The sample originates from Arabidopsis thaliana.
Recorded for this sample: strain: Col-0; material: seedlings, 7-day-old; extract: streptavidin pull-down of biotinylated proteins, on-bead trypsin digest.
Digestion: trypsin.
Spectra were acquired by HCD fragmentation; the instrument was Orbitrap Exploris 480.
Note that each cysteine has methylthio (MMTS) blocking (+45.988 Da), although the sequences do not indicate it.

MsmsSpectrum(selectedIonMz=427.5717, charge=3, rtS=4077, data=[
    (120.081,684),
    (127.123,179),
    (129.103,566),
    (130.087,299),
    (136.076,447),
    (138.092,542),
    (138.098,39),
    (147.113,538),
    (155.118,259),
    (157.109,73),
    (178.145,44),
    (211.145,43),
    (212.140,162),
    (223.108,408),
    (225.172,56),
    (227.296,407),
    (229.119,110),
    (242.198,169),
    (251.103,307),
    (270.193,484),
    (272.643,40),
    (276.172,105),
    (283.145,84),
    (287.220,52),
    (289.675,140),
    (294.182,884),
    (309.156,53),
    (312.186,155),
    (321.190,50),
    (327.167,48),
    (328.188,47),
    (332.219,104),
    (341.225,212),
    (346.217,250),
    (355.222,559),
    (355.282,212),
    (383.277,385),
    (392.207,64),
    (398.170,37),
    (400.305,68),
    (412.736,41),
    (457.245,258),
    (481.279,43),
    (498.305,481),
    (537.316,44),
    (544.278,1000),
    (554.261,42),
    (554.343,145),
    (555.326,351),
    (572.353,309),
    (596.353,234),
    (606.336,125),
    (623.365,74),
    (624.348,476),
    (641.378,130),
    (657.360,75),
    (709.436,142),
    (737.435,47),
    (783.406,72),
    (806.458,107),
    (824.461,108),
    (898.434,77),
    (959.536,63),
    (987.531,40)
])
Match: RLIDGS[Dehydrated]ISYFK (0.90)
Modified residues: dehydration on S6; Molecular formula: C60H93N15O16; Calculated monoisotopic mass: 1279.6925 Da; Cleavages seen: 9 of 10; Species: Arabidopsis thaliana; Neutral mass: 1279.693 Da; Order not fixed by the main ion series: R1-L2
Fragment annotation: 544.28 y4+, 294.18 y2+, 120.08 immonium F, 129.10 y1-H2O+, 147.11 y1+, 270.19 b2+, 498.31 b4+, 624.35 b6+, 136.08 immonium Y, 223.11 internal-SY-CO, 383.28 b3+, 555.33 b5+, 251.10 internal-SY, 130.09 y1-NH3+, 457.25 y3+, 596.35 a6+, 355.28 a3+, 242.20 a2+, 709.44 a7+, 606.34 b6-H2O+, 229.12 internal-ID, 824.46 b8+, 806.46 b8-H2O+, 276.17 y2-H2O+, 898.43 y8+, 657.36 y5+, 783.41 y7+, 392.21 y7++, 959.54 a9+, 327.17 internal-GS[Dehydrated]IS, 737.44 b7+, 537.32 b5-H2O+, 481.28 b4-NH3+, 412.74 b8++, 987.53 b9+, 272.64 y4++, 398.17 internal-SYF